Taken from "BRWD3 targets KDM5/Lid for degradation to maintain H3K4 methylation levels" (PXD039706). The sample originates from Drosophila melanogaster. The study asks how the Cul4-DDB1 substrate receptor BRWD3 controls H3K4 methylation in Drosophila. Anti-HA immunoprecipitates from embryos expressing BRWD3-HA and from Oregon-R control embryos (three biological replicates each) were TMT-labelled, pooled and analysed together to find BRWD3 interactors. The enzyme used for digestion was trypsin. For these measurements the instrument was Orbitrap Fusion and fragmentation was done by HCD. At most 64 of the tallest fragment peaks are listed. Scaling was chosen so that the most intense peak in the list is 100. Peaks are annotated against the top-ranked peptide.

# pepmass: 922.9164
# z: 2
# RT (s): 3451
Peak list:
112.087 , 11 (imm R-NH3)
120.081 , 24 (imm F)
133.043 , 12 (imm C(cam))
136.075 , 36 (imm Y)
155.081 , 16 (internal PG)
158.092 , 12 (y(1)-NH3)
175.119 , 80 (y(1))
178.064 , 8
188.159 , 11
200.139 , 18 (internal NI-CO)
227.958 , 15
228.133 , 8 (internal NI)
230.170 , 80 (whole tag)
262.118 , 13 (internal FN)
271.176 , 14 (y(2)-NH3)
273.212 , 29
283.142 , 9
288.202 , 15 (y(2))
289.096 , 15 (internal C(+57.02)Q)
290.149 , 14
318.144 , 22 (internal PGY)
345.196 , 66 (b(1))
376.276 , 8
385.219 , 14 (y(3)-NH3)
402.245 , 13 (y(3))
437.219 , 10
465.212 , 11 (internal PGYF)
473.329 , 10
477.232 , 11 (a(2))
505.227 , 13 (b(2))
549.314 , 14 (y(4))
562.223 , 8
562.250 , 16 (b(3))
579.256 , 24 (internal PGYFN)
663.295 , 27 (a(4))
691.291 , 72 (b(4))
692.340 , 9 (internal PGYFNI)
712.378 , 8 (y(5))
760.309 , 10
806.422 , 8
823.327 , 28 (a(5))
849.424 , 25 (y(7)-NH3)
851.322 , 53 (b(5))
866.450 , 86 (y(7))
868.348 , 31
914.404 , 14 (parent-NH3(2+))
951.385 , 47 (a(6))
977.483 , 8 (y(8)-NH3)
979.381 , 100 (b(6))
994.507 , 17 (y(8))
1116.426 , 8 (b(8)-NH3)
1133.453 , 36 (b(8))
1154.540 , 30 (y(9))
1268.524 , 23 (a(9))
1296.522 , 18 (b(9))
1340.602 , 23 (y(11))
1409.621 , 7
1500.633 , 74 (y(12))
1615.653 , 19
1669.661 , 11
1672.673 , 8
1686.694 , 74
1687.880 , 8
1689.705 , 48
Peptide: (+229.16)-DC(+57.02)GEC(+57.02)QPGYFNIR [confident, 99%]
Monoisotopic mass: 1843.8184 Da
Error: -0.1 ppm
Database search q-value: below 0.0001
From protein: Laminin subunit gamma-1 (LanB2, P15215)
Measured neutral mass: 1843.818 Da
Stretches of unproven order: P7-G8